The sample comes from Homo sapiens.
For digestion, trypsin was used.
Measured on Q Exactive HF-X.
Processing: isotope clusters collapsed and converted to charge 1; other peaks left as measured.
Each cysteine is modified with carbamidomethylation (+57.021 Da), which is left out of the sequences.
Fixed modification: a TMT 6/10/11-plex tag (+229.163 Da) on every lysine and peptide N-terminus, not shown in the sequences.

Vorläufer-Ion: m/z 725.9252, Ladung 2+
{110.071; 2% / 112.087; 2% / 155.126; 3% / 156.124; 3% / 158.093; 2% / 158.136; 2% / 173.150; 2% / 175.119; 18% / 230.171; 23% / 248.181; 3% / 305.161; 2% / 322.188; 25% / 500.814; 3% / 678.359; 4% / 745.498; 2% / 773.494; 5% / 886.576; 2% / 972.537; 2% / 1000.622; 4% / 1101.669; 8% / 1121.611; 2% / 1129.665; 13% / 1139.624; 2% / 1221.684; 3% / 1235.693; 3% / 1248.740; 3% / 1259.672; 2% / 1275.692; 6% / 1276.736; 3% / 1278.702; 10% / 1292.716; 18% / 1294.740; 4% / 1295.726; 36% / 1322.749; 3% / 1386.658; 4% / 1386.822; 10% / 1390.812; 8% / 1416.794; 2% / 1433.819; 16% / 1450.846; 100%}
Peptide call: GKELNEFR
ID confidence: very strong
Other candidates: none
Modifications: only the fixed ones; Molecular formula: C59[13C]8H109N15[15N]2O18; Theoretical neutral mass: 1449.8346 Da; Mass error: +0.9 ppm; Explained intensity: 60%; Bond coverage: 5 of 7; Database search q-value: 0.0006; Protein: Prefoldin subunit 2 (PFDN2, Q9UHV9); Position in protein: 112-119; Observed mass: 1449.836 Da; Residues whose order the peaks leave open: G1-E3
Explained peaks: 112.087 -> immonium R-NH3; 158.093 -> y(1)-NH3; 175.119 -> y(1); 230.171 -> tag ion; 305.161 -> y(2)-NH3; 322.188 -> y(2); 500.814 -> b(5)²⁺; 678.359 -> y(5); 745.498 -> a(3); 773.494 -> b(3); 886.576 -> b(4); 1000.622 -> b(5); 1101.669 -> a(6); 1129.665 -> b(6); 1248.740 -> a(7); 1276.736 -> b(7); 1450.846 -> precursor